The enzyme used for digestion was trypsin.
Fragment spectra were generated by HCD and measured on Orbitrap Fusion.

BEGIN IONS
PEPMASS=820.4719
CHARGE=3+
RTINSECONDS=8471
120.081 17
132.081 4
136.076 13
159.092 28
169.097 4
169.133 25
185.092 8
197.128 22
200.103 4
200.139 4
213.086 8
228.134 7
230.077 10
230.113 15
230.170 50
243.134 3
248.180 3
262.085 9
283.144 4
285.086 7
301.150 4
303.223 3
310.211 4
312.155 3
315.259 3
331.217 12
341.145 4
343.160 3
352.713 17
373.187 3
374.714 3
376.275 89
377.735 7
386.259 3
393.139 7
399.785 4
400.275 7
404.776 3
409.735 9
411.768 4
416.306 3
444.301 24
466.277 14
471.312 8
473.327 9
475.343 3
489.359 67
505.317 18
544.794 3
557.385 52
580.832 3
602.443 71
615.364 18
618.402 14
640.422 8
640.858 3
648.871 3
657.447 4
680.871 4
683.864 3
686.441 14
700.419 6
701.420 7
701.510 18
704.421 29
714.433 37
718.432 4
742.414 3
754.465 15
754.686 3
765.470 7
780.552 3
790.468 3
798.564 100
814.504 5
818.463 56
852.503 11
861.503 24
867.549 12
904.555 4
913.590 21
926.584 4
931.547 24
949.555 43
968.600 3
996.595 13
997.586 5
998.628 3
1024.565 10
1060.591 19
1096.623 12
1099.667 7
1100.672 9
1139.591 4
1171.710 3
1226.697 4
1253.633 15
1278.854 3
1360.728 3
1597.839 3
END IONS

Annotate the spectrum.
- y1 +K[+229.1629], 376.28
- y2 +L, 489.36
- y3 +L, 602.44
- y4 +V, 701.51
- y5 +P, 798.56
- y5 2+, 399.79
- y6 +D, 913.59
- y7 +W, 1099.67
- b1 +[+229.1629]-T, 331.22
- b2 +L, 444.30
- b3 +L, 557.39
- b4 +M[+15.9949], 704.42
- b5 +N, 818.46
- b6 +L, 931.55
- b7 +E, 1060.59
- b10 +TQA, 1360.73
- b4-CH4SO, 640.42
- b5-CH4SO, 754.47
- b6-CH4SO, 867.55
- b7-CH4SO, 996.60
- b12-CH4SO, 1597.84
- a1, 303.22
- a2, 416.31
- a5, 790.47
- internal PV-CO, 169.13
- internal DP-CO, 185.09
- internal PV, 197.13
- internal QA, 200.10
- internal NL-CO, 200.14
- internal DP, 213.09
- internal NL, 228.13
- internal TQ, 230.11
- internal LE, 243.13
- internal M[+15.9949]N, 262.09
- internal TQA, 301.15
- internal PVL, 310.21
- internal DPV, 312.16
- immonium W, 159.09
- whole tag, 230.17
- y7 isotope, 1100.67

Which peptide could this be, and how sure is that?
[+229.1629]-TLLM[+15.9949]NLETQAWDPVLLK[+229.1629] (0.99)

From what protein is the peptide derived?
glycerol kinase (Gk2, Q961K9), residues 221 to 237.

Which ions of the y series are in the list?
y1, y2, y3, y4, y5, y6 and y7.

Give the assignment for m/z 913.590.
m/z 913.590 is y6: the last 6 residues (DPVLLK), charge 1+.

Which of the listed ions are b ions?
b1, b2, b3, b4, b5, b6, b7 and b10.